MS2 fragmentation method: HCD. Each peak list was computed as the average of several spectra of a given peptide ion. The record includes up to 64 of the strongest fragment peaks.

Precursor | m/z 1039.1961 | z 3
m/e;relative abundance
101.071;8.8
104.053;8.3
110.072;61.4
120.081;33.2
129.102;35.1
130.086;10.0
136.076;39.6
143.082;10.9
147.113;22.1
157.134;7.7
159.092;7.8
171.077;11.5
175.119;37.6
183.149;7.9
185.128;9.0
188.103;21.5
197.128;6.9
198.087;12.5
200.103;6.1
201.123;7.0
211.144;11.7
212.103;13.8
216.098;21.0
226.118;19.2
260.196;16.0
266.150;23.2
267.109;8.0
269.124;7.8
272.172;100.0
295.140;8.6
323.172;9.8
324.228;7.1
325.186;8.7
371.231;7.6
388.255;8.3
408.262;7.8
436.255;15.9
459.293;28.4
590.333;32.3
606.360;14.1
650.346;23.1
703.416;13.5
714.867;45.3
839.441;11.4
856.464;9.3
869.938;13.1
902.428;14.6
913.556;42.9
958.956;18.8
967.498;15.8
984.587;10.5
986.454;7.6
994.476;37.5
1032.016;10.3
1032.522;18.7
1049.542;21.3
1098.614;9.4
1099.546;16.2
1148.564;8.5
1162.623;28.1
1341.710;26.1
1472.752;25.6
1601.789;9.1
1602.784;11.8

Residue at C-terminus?
Lysine, written K.

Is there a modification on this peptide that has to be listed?
None.

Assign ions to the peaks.
y1 +K (147.113); y2 +L (260.196); y3 +Q (388.255); y4 +A (459.293); y5 +M (590.333); y6 +I (703.416); y8 +PI (913.556); y9 +A (984.587); y10 +N (1098.614); y13 +GGE (1341.710); y14 +M (1472.752); y15 +E (1601.789); y16²⁺ +H (869.938); y19²⁺ +PNL (1032.016); y28³⁺ (967.498); b2 +NT (216.098); y1-H2O (129.102); y1-NH3 (130.086); y3-NH3 (371.231); b2-H2O (198.087); b3-H2O (295.140); a2 (188.103); internal-PAG (226.118); internal-PPA (266.150); internal-PPAG (323.172); internal-PII (324.228); internal-PNL (325.186); internal-PPAGL (436.255); imm. Q (101.071); imm. M (104.053); imm. H (110.072); y19²⁺ iso1 (1032.522); y15 iso1 (1602.784)

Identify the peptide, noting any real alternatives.
NTPPAGLGITMPNLHEMGGENAPIIMAQLK (near certain)